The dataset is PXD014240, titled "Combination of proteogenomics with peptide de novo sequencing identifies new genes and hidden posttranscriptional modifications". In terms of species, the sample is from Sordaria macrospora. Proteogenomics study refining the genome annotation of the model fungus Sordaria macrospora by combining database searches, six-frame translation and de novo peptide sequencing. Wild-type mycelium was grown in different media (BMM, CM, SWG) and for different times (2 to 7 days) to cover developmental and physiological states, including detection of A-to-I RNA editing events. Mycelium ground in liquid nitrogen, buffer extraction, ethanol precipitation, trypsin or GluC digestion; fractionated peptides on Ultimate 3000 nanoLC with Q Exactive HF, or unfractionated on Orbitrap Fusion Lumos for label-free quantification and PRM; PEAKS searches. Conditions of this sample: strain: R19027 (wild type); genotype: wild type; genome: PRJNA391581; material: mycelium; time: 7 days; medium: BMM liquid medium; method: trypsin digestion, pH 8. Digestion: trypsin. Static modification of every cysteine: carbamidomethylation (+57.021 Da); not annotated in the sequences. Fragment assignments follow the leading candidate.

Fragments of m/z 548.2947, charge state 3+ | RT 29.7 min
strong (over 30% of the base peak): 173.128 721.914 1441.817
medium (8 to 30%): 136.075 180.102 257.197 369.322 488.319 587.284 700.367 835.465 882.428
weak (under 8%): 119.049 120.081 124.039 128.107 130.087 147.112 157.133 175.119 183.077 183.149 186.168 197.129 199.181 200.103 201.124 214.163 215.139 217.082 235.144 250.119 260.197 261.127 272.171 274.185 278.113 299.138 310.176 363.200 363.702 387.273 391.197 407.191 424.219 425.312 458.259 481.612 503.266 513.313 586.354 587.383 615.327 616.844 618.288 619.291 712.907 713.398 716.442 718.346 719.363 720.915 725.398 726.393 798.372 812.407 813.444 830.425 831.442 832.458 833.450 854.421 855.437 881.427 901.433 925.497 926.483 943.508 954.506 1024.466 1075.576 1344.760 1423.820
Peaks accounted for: 147.112 = y(1), 310.176 = y(2), 424.219 = y(3), 587.284 = y(4), 700.367 = y(5), 813.444 = y(6), 257.197 = b(2), 586.354 = b(5), 830.425 = b(7), 943.508 = b(8), 130.087 = y(1)-NH3, 407.191 = y(3)-NH3, 812.407 = b(7)-H2O, 925.497 = b(8)-H2O, 926.483 = b(8)-NH3, 391.197 = internal IYN, 458.259 = internal KLTD, 136.075 = immonium Y
Leading candidate: KKLTDDELIYNYK
ID confidence: 0.99
Modified residues: none
Formula: C75H119N17O24
Theoretical neutral mass: 1641.8614 Da
Mass error: +0.5 ppm
Bond coverage: 8 of 12
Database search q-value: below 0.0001
From protein: Glutamate synthase [NADH] (SMACR_02431, A0A8S8ZNE8)
Position in protein: 763-775
Stretches of unproven order: L3-D5, D6-E7